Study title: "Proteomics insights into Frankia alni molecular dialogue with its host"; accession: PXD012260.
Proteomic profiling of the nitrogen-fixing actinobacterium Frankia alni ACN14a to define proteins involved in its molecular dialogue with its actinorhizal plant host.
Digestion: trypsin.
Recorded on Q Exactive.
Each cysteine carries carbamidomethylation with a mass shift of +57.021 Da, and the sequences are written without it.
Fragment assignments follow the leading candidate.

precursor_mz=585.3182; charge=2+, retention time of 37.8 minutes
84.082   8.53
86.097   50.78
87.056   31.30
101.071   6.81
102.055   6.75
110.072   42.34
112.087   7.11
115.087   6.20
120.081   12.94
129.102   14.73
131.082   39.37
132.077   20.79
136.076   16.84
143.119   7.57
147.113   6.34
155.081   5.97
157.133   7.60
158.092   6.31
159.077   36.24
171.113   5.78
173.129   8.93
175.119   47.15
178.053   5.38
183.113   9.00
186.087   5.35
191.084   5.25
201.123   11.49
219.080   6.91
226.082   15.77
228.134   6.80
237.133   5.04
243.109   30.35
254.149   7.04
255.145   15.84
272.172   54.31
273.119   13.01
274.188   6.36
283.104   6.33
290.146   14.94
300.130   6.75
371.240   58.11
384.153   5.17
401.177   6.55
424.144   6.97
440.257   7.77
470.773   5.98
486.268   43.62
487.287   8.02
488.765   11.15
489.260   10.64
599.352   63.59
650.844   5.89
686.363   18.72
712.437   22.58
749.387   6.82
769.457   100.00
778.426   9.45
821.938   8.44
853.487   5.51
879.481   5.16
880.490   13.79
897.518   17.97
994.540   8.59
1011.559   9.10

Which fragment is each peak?
y1 = 175.119; y2 = 272.172; y3 = 371.240; y4 = 486.268; y5 = 599.352; y6 = 712.437; y7 = 769.457; y8 = 897.518; y9 = 1011.559; b2 = 159.077; b3 = 273.119; b4 = 401.177; y1-NH3 = 158.092; y2-NH3 = 255.145; y8-NH3 = 880.490; y8-H2O^2 = 440.257; y9-NH3 = 994.540; b4-NH3 = 384.153; a2 = 131.082; int(GL-CO) = 143.119; int(GL) = 171.113; int(AN) = 186.087; int(NQ) = 243.109; int(NQG) = 300.130; immonium L/I = 86.097; immonium N = 87.056; immonium Q = 101.071; immonium R-NH3 = 112.087

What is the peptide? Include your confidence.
{"SANQGLLDVPR": "very high"}

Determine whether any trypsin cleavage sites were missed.
No missed sites.